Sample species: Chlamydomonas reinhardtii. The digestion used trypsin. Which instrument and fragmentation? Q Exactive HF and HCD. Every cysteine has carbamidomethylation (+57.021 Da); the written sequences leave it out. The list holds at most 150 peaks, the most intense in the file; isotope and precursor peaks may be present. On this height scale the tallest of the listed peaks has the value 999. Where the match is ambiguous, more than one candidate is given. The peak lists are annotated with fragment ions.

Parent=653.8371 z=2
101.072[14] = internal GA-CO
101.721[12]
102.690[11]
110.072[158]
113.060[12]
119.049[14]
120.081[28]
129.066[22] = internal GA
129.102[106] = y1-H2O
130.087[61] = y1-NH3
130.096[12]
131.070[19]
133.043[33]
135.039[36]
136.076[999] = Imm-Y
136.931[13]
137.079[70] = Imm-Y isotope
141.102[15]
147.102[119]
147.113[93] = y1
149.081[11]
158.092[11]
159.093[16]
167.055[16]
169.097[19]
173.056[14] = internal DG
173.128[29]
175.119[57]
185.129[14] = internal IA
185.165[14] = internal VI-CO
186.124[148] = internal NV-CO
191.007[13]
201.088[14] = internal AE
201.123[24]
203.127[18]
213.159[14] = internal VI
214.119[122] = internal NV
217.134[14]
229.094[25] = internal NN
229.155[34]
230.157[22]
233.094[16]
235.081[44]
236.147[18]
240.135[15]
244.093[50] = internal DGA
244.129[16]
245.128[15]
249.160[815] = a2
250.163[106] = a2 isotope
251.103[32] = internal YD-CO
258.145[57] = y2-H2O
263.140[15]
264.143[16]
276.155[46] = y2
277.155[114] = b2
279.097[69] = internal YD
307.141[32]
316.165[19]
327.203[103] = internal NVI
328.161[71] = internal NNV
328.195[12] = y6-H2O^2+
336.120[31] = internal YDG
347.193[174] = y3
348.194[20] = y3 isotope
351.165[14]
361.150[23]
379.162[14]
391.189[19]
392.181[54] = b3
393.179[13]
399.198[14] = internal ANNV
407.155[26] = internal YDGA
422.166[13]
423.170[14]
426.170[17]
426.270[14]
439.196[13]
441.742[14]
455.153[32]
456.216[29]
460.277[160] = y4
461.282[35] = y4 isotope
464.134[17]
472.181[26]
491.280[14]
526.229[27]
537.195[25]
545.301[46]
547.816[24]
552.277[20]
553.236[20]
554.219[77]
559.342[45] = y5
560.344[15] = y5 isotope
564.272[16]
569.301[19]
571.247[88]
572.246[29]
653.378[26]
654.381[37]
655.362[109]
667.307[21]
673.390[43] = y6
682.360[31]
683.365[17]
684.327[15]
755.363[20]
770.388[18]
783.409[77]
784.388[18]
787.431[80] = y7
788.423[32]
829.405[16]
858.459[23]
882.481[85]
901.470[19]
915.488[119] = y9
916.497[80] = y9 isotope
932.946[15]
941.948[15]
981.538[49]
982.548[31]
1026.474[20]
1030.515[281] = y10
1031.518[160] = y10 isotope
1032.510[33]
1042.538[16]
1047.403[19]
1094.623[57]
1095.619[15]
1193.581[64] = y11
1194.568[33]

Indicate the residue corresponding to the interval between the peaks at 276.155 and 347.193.
A residue mass of 71.037, that of alanine (A), matches the observed gap of 71.038.

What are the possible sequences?
* LYDGANNVIAEK: almost certain, 99%

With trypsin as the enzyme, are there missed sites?
No, none.

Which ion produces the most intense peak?
The ion Imm-Y accounts for m/z 136.076: the immonium ion of tyrosine.